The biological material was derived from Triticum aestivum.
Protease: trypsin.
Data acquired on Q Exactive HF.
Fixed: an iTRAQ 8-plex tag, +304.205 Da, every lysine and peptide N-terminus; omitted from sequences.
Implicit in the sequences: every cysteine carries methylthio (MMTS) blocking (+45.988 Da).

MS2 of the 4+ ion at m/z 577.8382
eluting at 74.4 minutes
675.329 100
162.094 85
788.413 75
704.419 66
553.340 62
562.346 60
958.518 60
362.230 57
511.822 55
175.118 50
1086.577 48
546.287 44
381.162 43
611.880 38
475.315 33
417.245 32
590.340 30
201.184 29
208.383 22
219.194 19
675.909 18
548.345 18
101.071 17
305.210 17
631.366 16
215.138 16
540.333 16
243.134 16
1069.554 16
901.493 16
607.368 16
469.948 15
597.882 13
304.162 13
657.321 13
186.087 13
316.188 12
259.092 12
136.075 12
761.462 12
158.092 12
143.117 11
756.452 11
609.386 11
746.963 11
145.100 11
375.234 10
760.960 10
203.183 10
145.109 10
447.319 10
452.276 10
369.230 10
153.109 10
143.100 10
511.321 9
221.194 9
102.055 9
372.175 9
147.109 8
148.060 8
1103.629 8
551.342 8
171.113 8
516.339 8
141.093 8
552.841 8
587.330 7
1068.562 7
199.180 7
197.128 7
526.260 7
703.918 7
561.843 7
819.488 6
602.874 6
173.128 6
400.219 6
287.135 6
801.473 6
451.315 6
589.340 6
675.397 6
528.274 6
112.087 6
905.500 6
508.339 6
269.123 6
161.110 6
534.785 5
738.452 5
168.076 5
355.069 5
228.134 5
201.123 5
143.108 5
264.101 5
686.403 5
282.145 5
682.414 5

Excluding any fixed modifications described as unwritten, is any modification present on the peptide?
None.

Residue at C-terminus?
R (arginine).

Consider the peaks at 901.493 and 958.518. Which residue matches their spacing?
Measured gap 57.025 versus residue mass 57.021: a match to glycine (G).

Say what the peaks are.
y1 at 175.118, y2 at 304.162, y3 at 417.245, y4 at 546.287, y5 at 675.329, y6 at 788.413, y7 at 901.493, y8 at 958.518, y9 at 1086.577, b1 at 362.230, b2 at 475.315, b3 at 590.340, b4^2 at 511.822, b5^2 at 562.346, b6^2 at 611.880, b7^2 at 675.909, b8^2 at 704.419, b9^2 at 760.960, y1-NH3 at 158.092, y2-NH3 at 287.135, y3-NH3 at 400.219, y4-H2O at 528.274, y5-H2O at 657.321, y9-H2O at 1068.562, y9-NH3 at 1069.554, y9-H2O^2 at 534.785, b5-H2O^2 at 553.340, b6-H2O^2 at 602.874, a2 at 447.319, GL-CO internal at 143.117, GL internal at 171.113, TV-CO internal at 173.128, QG internal at 186.087, TV internal at 201.123, IE-CO internal at 215.138, VQ internal at 228.134, IE internal at 243.134, EE internal at 259.092, IEE internal at 372.175, Imm-Q at 101.071, Imm-E at 102.055, Imm-R-NH3 at 112.087, cleaved tag at 305.210, b9^2 13C at 761.462

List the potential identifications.
GIDKTVQGLIEELER
How sure: high

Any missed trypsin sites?
1, after K4.

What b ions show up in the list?
b1, b2, b3, b4, b5, b6, b7, b8 and b9.

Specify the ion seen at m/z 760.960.
Identity of m/z 760.960: b9^2 - the first 9 residues (GIDKTVQGL), charge 2+.